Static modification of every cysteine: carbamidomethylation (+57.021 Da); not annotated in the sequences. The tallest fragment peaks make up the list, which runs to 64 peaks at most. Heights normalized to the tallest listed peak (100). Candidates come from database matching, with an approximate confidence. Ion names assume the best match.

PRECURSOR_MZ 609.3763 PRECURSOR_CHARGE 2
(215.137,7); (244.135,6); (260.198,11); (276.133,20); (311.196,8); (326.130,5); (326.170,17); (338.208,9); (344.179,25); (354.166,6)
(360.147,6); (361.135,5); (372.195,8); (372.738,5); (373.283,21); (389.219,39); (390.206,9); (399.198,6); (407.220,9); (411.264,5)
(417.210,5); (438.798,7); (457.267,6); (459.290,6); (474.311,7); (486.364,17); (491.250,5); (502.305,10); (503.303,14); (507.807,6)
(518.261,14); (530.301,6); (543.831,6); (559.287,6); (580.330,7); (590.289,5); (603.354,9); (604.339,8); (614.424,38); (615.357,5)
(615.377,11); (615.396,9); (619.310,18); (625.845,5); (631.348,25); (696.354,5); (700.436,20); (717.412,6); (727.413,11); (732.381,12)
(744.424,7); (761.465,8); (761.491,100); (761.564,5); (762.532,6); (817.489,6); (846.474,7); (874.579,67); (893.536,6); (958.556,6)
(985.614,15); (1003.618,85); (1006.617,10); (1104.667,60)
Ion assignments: 215.137 -> b(2), 260.198 -> y(2), 276.133 -> internal-FQ, 326.170 -> b(3)-H2O, 344.179 -> b(3), 372.738 -> y(6)-NH3(2+), 373.283 -> y(3), 389.219 -> internal-LFQ, 457.267 -> b(4), 486.364 -> y(4), 491.250 -> internal-TELF, 502.305 -> y(8)(2+), 518.261 -> internal-ELFQ, 543.831 -> y(9)-H2O(2+), 604.339 -> b(5), 614.424 -> y(5), 732.381 -> b(6), 761.491 -> y(6), 874.579 -> y(7), 958.556 -> b(8), 985.614 -> y(8)-H2O, 1003.618 -> y(8), 1104.667 -> y(9)
Rank 1: LTELFQILLK
P(correct): 99%
PTMs: none; Chemical formula: C59H100N12O15; Calculated mass: 1216.7431 Da; Observed mass: 1216.738 Da

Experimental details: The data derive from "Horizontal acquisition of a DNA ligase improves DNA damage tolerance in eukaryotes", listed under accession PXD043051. This one is from Adineta vaga. Sample conditions: material: whole animal soluble protein extract. enzyme=trypsin. Measured on timsTOF Pro.